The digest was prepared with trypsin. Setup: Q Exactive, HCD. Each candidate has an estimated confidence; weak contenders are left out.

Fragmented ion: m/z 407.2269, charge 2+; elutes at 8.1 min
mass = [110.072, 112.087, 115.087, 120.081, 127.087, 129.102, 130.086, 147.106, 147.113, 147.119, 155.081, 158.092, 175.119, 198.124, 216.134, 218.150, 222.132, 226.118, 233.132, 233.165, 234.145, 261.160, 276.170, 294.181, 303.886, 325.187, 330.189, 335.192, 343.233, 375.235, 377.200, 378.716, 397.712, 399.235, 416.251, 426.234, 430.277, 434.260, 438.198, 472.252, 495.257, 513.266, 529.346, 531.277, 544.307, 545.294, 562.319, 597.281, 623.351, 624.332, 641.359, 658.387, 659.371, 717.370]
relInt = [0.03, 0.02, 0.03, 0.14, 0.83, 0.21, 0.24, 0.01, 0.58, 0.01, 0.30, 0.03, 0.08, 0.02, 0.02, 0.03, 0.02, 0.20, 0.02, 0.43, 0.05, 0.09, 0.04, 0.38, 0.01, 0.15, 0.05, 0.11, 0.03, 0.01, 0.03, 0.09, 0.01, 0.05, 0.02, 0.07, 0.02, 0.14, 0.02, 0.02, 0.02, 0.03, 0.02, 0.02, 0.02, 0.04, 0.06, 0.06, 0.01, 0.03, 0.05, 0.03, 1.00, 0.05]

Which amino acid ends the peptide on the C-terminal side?
Lysine, K.

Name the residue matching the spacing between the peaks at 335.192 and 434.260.
For a gap of 99.068, the match is valine (V), with residue mass 99.068.

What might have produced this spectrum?
GPPQVTSK (near certain, 99%)

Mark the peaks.
a2: 127.087
y1-H2O: 129.102
y1-NH3: 130.086
y1: 147.113
b2: 155.081
PQ-CO internal: 198.124
y2-H2O: 216.134
PQ internal: 226.118
y2: 234.145
PQV internal: 325.187
y6++: 330.189
y3: 335.192
y7++: 378.716
y4-H2O: 416.251
PQVT internal: 426.234
y4: 434.260
PQVTS internal: 513.266
y5-H2O: 544.307
y5-NH3: 545.294
y5: 562.319
y6-H2O: 641.359
y6: 659.371